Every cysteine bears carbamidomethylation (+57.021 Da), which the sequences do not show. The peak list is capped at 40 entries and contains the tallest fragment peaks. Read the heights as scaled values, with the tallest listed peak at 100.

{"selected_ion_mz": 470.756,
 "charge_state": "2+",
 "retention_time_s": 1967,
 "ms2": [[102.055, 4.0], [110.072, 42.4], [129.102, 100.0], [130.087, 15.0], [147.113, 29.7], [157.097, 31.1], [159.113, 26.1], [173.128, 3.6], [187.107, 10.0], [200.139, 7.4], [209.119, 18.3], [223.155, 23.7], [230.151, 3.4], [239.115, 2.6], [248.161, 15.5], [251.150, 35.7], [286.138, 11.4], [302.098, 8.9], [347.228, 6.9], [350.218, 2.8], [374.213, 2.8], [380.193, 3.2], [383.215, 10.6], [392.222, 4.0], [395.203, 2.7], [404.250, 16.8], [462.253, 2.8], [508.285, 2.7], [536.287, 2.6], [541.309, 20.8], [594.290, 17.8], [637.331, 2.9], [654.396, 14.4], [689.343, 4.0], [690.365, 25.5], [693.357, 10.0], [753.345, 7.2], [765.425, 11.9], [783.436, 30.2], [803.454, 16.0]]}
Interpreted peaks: y(1)-18 129.102; immonium H 110.072; b(2) 251.150; y(1) 147.113; y(6) 690.365; a(2) 223.155; b(5) 594.290; y(7) 803.454; y(2) 248.161; y(1)-17 130.087; b(6) 693.357; y(3) 347.228; immonium E 102.055; y(2)-18 230.151; b(3) 350.218; y(4) 462.253
Leading candidate: HLVEDVTK (prob. 0.90)
Elemental formula: C41H69N11O14
Monoisotopic mass: 939.5025 Da
Cleavages seen: 7 of 7
Source protein: Tautomerase (BSQ49_04735, A0A3S6QNK1)
Order taken from the database: none
Probable co-eluting peptide: GVEIHTGVK, charge 2, m/z 470.27; its peaks: b(2) 157.097; b(3) 286.138; y(4) 404.250; y(5) 541.309; b(6) 637.331; y(6) 654.396; y(7) 783.436

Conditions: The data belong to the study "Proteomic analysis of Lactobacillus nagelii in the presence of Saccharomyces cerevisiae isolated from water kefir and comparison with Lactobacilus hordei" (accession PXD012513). Sample details: organism: Liquorilactobacillus hordei; strain: TMW 1.1822; material: whole culture cells; treatment: none (single culture); time: 10 hour; medium: water kefir medium. The protein sample was treated with trypsin for digestion. The measurements used Q Exactive HF as the mass spectrometer and HCD for fragmentation.